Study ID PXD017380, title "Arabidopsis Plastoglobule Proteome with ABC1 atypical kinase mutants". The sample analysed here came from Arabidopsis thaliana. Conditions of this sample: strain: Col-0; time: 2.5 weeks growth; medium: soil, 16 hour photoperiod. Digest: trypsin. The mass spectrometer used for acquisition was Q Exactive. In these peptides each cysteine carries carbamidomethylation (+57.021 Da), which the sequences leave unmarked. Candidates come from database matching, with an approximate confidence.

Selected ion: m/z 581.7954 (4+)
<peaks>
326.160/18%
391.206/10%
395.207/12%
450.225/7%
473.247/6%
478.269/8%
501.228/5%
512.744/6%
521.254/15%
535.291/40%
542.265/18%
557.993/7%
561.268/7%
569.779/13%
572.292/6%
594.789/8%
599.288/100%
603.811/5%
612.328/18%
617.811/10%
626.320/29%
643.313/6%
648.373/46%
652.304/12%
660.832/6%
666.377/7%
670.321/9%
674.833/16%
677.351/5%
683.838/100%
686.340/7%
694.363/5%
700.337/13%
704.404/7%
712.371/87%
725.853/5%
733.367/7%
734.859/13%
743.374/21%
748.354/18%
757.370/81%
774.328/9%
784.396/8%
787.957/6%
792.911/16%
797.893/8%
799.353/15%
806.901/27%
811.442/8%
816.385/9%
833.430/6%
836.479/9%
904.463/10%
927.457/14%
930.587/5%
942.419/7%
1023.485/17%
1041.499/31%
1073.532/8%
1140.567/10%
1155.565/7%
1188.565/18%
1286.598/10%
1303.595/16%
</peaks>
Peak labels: {"542.265": "y4", "599.288": "y5", "712.371": "y6", "811.442": "y7", "1073.532": "y9", "670.321": "b8", "799.353": "b9", "927.457": "b10", "1041.499": "b11", "521.254": "b11 2+", "569.779": "b12 2+", "626.320": "b13 2+", "683.838": "b14 2+", "757.370": "b15 2+", "806.901": "b16 2+", "478.269": "y4-CH4SO", "535.291": "y5-CH4SO", "648.373": "y6-CH4SO", "694.363": "y6-H2O", "652.304": "b8-H2O", "1023.485": "b11-H2O", "512.744": "b11-NH3 2+", "561.268": "b12-NH3 2+", "617.811": "b13-NH3 2+", "674.833": "b14-H2O 2+", "797.893": "b16-H2O 2+", "501.228": "EEKN internal"}
Peptide matches:
- GGSGGPKEEKNPIDFVLGFM(+15.99)TK (0.99)
Mods: oxidation on M20
Elemental formula: C103H162N26O33S
Error: +0.3 ppm
Matched intensity: 67%
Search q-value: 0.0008
Observed mass: 2323.152 Da